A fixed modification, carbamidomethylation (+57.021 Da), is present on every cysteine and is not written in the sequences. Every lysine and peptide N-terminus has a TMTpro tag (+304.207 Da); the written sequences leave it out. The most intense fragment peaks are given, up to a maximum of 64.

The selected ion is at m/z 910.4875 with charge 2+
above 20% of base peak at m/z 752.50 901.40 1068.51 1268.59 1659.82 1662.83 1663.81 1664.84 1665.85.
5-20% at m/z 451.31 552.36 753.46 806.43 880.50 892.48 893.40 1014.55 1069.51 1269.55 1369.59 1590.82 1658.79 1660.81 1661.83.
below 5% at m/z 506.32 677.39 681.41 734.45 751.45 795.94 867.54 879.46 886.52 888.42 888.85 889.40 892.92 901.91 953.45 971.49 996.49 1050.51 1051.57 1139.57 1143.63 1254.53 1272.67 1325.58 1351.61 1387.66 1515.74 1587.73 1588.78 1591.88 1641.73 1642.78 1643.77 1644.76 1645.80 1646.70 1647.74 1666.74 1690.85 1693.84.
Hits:
  SREEFDAETK: very high, 99%
Modified residues: only the fixed ones; Molecular formula: C66[13C]14H128N16[15N]4O27; Cleavages seen: 8 of 9; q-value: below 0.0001; Taxon: Streptomyces formicae; Precursor neutral mass: 1818.960 Da; Residues whose order the peaks leave open: S1-R2
Peak annotations: [(451.31, "y1"), (552.36, "y2"), (677.39, "b3"), (681.41, "y3"), (734.45, "y4-H2O"), (752.50, "y4"), (753.46, "y4 isotope"), (806.43, "b4"), (867.54, "y5"), (901.40, "p-H2O²⁺"), (953.45, "b5"), (996.49, "y6-H2O"), (1014.55, "y6"), (1050.51, "b6-H2O"), (1051.57, "b6-NH3"), (1068.51, "b6"), (1069.51, "b6 isotope"), (1139.57, "b7"), (1143.63, "y7"), (1254.53, "y8-H2O"), (1268.59, "b8"), (1269.55, "b8 isotope"), (1272.67, "y8"), (1351.61, "b9-H2O"), (1369.59, "b9")]

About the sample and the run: The sample comes from Streptomyces formicae. Experimental condition: material: whole-cell biomass; medium: SFM agar; time: 5 days growth. Digestion was done with trypsin. Instrument used: Orbitrap Eclipse. Fragmentation used: CID. Fragment tolerance: 0.5 m/z.